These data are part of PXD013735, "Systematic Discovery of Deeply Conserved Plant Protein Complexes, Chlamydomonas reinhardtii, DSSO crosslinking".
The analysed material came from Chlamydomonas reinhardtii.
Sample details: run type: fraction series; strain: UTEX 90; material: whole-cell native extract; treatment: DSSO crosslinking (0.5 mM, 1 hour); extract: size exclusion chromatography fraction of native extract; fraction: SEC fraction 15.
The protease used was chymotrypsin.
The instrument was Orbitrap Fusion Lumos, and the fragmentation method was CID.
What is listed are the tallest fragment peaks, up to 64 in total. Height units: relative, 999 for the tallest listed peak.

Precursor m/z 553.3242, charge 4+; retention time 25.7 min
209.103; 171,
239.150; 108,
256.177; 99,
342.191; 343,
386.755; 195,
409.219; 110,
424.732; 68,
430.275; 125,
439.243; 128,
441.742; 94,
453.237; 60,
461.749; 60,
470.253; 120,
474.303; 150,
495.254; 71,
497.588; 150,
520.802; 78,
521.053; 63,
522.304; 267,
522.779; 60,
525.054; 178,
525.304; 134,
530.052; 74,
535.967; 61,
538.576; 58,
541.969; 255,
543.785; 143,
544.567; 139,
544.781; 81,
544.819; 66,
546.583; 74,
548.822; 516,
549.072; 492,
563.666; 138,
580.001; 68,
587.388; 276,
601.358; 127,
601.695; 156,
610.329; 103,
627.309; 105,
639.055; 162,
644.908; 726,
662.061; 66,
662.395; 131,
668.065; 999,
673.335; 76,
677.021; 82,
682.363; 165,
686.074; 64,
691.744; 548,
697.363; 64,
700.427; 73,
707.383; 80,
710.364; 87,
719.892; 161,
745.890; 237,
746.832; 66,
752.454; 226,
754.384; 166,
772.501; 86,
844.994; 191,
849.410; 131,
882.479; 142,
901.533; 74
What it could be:
1. HASLIGQSQPKYKGKISRVL (0.99)
Elemental formula: C99H168N30O27
Intensity explained: 61%
Protein match: Nop domain-containing protein (CHLRE_10g441400v5, A0A2K3DAI9)
Residues: 342-361
Species: Chlamydomonas reinhardtii
Precursor neutral mass: 2209.268 Da
Residues whose order the peaks leave open: G6-Q7, S8-Q9, P10-K13, G14-K15, S17-L20
Identified fragments: y4 474.303 | y5 587.388 | y7 772.501 | y7²⁺ 386.755 | y11²⁺ 644.908 | y11³⁺ 430.275 | y13²⁺ 752.454 | y15²⁺ 844.994 | y15³⁺ 563.666 | y16²⁺ 901.533 | y16³⁺ 601.358 | y17³⁺ 639.055 | y18³⁺ 668.065 | y19³⁺ 691.744 | b2 209.103 | b4 409.219 | b5 522.304 | b7 707.383 | b13²⁺ 719.892 | b15³⁺ 541.969 | y12-NH3²⁺ 700.427 | precursor-H2O⁴⁺ 548.822 | precursor-NH3⁴⁺ 549.072 | int RV 256.177 | y16³⁺+i 601.695